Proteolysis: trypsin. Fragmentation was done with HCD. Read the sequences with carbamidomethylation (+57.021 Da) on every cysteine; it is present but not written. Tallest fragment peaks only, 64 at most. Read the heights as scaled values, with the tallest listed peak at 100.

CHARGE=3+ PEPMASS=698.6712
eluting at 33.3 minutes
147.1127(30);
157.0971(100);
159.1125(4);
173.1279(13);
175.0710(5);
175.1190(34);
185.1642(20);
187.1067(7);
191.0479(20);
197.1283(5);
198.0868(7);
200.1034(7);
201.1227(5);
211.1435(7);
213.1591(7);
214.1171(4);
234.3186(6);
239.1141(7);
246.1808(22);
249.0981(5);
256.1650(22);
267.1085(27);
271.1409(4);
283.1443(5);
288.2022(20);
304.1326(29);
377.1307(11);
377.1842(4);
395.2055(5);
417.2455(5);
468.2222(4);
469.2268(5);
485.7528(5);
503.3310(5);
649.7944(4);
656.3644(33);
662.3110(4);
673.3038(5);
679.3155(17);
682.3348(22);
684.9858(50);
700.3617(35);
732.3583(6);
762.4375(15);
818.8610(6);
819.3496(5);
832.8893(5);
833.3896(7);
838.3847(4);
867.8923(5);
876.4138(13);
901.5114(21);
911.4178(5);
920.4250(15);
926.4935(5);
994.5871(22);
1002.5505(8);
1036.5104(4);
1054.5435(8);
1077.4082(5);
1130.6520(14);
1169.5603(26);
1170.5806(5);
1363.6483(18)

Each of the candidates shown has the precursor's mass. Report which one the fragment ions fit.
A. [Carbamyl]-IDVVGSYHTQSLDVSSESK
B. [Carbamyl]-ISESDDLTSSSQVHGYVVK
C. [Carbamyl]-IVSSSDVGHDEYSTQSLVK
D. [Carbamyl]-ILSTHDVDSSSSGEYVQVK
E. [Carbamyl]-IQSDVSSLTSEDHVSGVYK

Answer: C

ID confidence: almost certain, 99%
Explained peaks: y1 (147.1127), b1 (157.0971), y2 (246.1808), b2 (256.1650), internal SSSD (377.1307), y12(2+) (682.3348), y7 (762.4375), y15(2+) (832.8893), y15(2+) isotope (833.3896), y16-NH3(2+) (867.8923), y16(2+) (876.4138), y17-NH3(2+) (911.4178), y9 (1054.5435), y10 (1169.5603), y12 (1363.6483)